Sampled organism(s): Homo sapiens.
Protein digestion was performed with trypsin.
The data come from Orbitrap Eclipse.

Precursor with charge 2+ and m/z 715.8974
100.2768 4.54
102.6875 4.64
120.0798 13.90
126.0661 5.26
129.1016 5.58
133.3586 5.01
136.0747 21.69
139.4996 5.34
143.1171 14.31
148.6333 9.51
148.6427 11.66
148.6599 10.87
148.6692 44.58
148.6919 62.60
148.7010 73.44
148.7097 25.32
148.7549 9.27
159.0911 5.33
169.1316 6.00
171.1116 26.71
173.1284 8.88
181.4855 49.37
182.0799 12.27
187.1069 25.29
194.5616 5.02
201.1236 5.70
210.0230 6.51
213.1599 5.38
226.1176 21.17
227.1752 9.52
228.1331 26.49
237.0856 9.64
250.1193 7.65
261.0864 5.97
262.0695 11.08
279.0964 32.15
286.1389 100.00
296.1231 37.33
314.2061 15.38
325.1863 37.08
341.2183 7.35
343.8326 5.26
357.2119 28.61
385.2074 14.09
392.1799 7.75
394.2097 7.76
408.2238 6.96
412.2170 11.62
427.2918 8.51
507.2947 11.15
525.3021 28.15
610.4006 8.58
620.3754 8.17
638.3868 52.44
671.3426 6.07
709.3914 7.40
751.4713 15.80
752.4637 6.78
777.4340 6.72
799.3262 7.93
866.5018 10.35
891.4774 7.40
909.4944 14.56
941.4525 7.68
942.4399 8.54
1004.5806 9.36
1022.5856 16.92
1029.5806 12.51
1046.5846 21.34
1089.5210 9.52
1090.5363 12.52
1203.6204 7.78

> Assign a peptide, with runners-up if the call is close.
GLDVPQVSLIINY [99%]

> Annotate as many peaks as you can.
182.0799 y1; 296.1231 y2; 1046.5846 y9; 171.1116 b2; 286.1389 b3; 385.2074 b4; 709.3914 b7; 909.4944 b9; 1022.5856 b10; 279.0964 y2-NH3; 392.1799 y3-NH3; 1004.5806 b10-H2O; 143.1171 a2; 357.2119 a4; 314.2061 internal-SLI; 325.1863 internal-VPQ; 341.2183 internal-IIN; 412.2170 internal-PQVS; 427.2918 internal-SLII; 525.3021 internal-PQVSL; 638.3868 internal-PQVSLI; 136.0747 Y immonium

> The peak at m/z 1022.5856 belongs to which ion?
m/z 1022.5856 is b10: the first 10 residues (GLDVPQVSLI), charge 1+.

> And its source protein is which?
Eukaryotic initiation factor 4A-III (EIF4A3, P38919), residues 340 to 352.

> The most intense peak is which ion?
It is b3 at m/z 286.1389: the first 3 residues (GLD), charge 1+.

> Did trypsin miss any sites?
Count: 0.